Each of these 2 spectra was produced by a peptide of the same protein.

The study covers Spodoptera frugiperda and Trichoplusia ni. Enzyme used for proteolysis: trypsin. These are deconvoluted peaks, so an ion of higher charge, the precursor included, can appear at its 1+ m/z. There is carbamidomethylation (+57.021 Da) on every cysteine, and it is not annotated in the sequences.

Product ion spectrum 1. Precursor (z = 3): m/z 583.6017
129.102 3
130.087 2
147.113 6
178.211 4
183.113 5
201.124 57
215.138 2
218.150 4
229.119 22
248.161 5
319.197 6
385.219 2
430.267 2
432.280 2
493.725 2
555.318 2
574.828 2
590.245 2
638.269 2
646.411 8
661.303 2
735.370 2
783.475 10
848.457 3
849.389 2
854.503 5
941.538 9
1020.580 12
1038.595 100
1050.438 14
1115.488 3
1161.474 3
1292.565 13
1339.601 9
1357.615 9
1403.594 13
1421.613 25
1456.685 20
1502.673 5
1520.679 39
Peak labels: 147.113 = y1+, 248.161 = y2+, 385.219 = y3+, 1050.438 = y8+, 590.245 = y9++, 1292.565 = y10+, 1421.613 = y11+, 1520.679 = y12+, 229.119 = b2+, 129.102 = y1-H2O+, 130.087 = y1-NH3+, 849.389 = y7-CH4SO+, 1115.488 = y9-CH4SO+, 1161.474 = y9-H2O+, 638.269 = y10-NH3++, 1357.615 = y11-CH4SO+, 1403.594 = y11-H2O+, 1456.685 = y12-CH4SO+, 1502.673 = y12-H2O+, 201.124 = a2+
Interpretation: DLVELEHDM[Oxidation]HEHTK - 99%

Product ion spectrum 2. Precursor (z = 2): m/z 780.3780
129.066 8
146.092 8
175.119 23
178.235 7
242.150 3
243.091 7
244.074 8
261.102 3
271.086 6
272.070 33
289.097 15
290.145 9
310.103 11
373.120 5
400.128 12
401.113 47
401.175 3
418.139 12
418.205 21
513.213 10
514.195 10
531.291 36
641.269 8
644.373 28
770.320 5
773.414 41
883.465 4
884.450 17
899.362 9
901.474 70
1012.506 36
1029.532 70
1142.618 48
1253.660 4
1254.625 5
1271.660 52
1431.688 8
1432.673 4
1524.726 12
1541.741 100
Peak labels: 175.119 = y1+, 290.145 = y2+, 418.205 = y3+, 531.291 = y4+, 644.373 = y5+, 773.414 = y6+, 901.474 = y7+, 1029.532 = y8+, 1142.618 = y9+, 1271.660 = y10+, 1431.688 = y11+, 289.097 = b2+, 418.139 = b3+, 401.175 = y3-NH3+, 883.465 = y7-H2O+, 884.450 = y7-NH3+, 1012.506 = y8-NH3+, 1253.660 = y10-H2O+, 1254.625 = y10-NH3+, 271.086 = b2-H2O+, 272.070 = b2-NH3+, 400.128 = b3-H2O+, 401.113 = b3-NH3+, 513.213 = b4-H2O+, 514.195 = b4-NH3+, 641.269 = b5-H2O+, 770.320 = b6-NH3+, 899.362 = b7-NH3+, 261.102 = a2+, 242.150 = internal-LQ
Interpretation: QCELQQEILQDR - 99%

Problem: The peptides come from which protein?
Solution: MICOS complex subunit MIC60 (LOC113494706, A0A7E5VKW5, Trichoplusia ni).

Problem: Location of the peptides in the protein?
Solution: DLVELEHDMHEHTK (208-221), QCELQQEILQDR (455-466).

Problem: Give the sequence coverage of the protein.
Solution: Of the 713 residues in the protein, the peptides cover 26, or 4%.